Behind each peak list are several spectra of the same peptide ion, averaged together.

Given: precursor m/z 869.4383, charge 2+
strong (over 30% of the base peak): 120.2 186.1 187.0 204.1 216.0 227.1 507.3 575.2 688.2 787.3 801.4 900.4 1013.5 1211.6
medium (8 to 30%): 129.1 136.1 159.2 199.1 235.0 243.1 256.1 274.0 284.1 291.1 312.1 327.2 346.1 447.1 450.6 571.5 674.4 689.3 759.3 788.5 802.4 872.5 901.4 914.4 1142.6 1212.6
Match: VPEGYQLLIESFASQG
Match confidence: fairly confident
PTMs: none
Molecular formula: C79H120N18O26
Theoretical neutral mass: 1736.8621 Da
Intensity explained: 53%
Bonds covered: 7 of 15
Ion assignments: 120.2 imm. F; 900.4 b8; 787.3 b7; 1211.6 b11-H2O; 187.0 y2-NH3; 186.1 y2-H2O; 204.1 y2; 1013.5 b9; 1142.6 b10; 901.4 b8 13C; 274.0 y3-NH3; 291.1 y3; 674.4 b6; 1212.6 b11-H2O 13C; 136.1 imm. Y; 788.5 b7 13C; 759.3 a7

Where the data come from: Source organism: Zea mays. Precursor fragmentation: HCD. Expect fragment mass errors of up to 0.5 m/z.